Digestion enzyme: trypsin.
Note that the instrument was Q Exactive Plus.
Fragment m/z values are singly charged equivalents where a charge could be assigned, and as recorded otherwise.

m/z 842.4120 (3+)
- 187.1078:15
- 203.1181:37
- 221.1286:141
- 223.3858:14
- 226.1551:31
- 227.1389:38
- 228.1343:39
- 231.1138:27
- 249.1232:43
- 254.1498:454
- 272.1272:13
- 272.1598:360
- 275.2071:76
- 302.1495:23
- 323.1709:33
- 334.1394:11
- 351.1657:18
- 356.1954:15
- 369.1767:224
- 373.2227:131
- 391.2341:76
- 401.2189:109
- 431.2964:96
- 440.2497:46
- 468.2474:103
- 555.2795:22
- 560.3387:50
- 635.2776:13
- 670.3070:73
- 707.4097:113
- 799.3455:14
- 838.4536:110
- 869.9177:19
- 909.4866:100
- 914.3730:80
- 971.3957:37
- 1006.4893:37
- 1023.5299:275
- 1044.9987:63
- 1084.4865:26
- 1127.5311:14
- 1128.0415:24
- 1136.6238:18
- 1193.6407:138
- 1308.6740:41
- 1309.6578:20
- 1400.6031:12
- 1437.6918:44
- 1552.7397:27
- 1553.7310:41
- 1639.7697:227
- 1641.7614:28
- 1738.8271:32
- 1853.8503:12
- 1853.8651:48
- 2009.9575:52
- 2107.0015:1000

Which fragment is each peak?
187.1078 int(VS) | 221.1286 int(TF-CO) | 228.1343 int(IN) | 231.1138 int(TF-H2O) | 249.1232 int(TF) | 254.1498 b3-H2O+ | 272.1598 b3+ | 275.2071 y2+ | 302.1495 int(FPG) | 334.1394 int(FEG) | 356.1954 int(GINA) | 369.1767 int(PGVD) | 401.2189 b4-H2O+ | 431.2964 y4+ | 468.2474 int(PGVDV) | 555.2795 int(PGVDVS) | 560.3387 y5+ | 707.4097 y6+ | 838.4536 y7+ | 869.9177 y16++ | 909.4866 y8+ | 1006.4893 y9-NH3+ | 1023.5299 y9+ | 1044.9987 y20-H2O++ | 1127.5311 y21++ | 1128.0415 y21++ isotope | 1136.6238 y10+ | 1193.6407 y11+ | 1308.6740 y12+ | 1437.6918 y13+ | 1552.7397 y14+ | 1553.7310 y14+ isotope | 1639.7697 y15+ | 1738.8271 y16+ | 1853.8651 y17+ | 2009.9575 y19+ | 2107.0015 y20+

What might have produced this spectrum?
VATFPGVDVSDEDGINAMFEGVKK
Match probability: 99%

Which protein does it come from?
Glucose/ribitol dehydrogenase family protein (sdr-1, A0A060HH82), residues 66 to 89.

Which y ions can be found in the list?
y2, y4, y5, y6, y7, y8, y9, y10, y11, y12, y13, y14, y15, y16, y17, y19, y20 and y21.

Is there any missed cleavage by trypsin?
Cleavage was missed after K23, for a total of 1.